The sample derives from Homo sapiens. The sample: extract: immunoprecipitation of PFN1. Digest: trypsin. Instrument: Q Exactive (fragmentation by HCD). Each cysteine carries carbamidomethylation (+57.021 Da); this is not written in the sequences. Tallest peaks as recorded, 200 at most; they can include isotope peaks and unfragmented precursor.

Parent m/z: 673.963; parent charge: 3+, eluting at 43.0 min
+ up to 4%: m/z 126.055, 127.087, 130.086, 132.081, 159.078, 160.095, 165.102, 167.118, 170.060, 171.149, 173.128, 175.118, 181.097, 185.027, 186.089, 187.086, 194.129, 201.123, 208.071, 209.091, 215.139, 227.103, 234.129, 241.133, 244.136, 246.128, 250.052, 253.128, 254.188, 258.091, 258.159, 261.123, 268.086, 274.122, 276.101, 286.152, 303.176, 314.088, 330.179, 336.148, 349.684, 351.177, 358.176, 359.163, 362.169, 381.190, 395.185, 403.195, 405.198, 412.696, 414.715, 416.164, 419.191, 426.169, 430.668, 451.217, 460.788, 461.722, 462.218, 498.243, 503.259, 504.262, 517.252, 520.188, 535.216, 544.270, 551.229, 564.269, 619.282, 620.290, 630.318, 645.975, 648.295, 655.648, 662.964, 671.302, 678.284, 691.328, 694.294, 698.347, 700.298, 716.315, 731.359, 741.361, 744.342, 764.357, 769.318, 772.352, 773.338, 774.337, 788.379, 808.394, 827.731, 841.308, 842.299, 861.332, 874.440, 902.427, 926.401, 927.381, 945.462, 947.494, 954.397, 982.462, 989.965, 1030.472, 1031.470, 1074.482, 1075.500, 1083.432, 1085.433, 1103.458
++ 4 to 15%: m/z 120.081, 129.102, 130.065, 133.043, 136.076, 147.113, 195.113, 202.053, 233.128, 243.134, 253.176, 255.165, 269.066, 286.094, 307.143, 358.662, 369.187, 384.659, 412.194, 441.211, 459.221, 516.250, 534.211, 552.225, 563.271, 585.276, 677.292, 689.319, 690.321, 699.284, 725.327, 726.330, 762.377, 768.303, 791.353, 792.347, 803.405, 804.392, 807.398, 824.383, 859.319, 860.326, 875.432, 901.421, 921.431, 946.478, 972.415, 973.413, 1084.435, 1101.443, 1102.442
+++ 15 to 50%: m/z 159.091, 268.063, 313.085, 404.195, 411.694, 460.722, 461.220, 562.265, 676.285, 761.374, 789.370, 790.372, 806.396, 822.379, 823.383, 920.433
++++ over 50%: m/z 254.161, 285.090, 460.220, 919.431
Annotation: [(120.081, "immonium F"), (175.118, "y1+"), (258.159, "a2+"), (286.152, "b2+"), (419.191, "MRM internal"), (460.220, "b7++"), (460.722, "b7++ iso1"), (461.220, "b7++ iso2"), (461.722, "b7++ iso3"), (551.229, "y8++"), (791.353, "b12-H2O++"), (901.421, "b7-H2O+"), (902.427, "b7-H2O+ iso1"), (919.431, "b7+"), (920.433, "b7+ iso1"), (921.431, "b7+ iso2"), (954.397, "y7+"), (1083.432, "y8-H2O+"), (1084.435, "y8-NH3+"), (1085.433, "y8-NH3+ iso1"), (1101.443, "y8+"), (1102.442, "y8+ iso1")]
Top candidate: REEEFDLFMRMDMDR [very low]